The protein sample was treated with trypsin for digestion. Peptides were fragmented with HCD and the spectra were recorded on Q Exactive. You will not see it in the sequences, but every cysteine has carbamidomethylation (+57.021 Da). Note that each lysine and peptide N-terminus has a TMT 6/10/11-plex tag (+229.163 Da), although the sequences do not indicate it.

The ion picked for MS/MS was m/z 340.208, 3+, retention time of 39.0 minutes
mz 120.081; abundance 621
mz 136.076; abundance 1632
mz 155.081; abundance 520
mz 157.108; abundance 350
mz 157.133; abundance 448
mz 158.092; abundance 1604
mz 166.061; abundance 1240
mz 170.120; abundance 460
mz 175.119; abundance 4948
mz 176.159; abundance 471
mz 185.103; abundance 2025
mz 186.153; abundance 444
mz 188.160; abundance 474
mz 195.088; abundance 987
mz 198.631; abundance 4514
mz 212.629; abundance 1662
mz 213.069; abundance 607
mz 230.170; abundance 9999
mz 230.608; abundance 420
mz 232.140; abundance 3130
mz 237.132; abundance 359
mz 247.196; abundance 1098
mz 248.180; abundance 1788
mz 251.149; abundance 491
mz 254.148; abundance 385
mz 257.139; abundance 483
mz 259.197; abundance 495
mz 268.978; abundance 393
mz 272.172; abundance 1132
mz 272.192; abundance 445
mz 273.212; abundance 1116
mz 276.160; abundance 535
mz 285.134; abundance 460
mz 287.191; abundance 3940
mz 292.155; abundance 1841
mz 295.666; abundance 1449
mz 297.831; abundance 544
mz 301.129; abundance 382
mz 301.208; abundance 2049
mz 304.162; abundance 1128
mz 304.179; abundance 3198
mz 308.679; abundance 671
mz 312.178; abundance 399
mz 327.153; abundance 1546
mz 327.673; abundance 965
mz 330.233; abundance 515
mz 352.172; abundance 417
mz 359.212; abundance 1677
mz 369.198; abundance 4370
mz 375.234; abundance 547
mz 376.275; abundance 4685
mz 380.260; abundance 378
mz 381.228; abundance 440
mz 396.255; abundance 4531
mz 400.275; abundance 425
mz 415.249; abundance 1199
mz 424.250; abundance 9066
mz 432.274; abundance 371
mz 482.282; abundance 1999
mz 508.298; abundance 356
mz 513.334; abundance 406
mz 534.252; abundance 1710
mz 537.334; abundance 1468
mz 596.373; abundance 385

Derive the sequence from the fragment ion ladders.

The uncharged mass of the precursor at m/z 340.208 (3+) is 1017.602 Da.

The y series goes from the C-terminus, and its starting value is water plus a proton (19.018):
y1 175.119: +156.101 = R
y2 232.140: +57.021 = G
y3 369.198: +137.058 = H
y4 482.282: +113.084 = L/I
Mass difference, last y ion to MH+: 536.33 = a gap, left open

b fragments, read from the N-terminus, starting with one proton (1.007):
b1 287.191: +286.184 = G with the terminal +229.16
b2 424.250: +137.059 = H
b3 537.334: +113.084 = L/I

Matched to GHLIHGR, 1017.603 Da calc. The mass differences alone cannot distinguish L from I.

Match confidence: 98%
Explained peaks: 157.11 y1-18 | 158.09 y1-17 | 175.12 y1 | 185.10 y3^2 | 195.09 internal HG | 212.63 b2^2 | 230.17 cleaved tag | 232.14 y2 | 251.15 internal HL | 259.20 a1 | 287.19 b1 | 352.17 y3-17 | 369.20 y3 | 396.26 a2 | 424.25 b2 | 482.28 y4 | 537.33 b3